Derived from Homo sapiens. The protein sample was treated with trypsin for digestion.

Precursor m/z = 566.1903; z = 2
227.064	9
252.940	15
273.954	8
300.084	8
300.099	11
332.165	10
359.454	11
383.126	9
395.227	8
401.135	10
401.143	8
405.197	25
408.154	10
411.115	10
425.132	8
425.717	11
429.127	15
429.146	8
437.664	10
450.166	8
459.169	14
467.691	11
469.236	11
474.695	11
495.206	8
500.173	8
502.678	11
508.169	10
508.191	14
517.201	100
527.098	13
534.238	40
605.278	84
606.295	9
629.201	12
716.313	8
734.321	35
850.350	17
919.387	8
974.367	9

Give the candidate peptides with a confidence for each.
* S(+79.97)DDEAEEEK	99%

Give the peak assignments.
300.084 -> b(3)-H3PO4, 405.197 -> y(3), 429.127 -> b(4)-H3PO4, 459.169 -> int EAEE, 517.201 -> prec-H3PO4 2+, 527.098 -> b(4), 534.238 -> y(4), 605.278 -> y(5), 629.201 -> b(6)-H3PO4, 716.313 -> y(6)-H2O, 734.321 -> y(6)

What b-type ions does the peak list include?
b4.

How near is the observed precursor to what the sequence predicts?
The theoretical value, m/z 566.1899, yields a relative error of +0.7 ppm.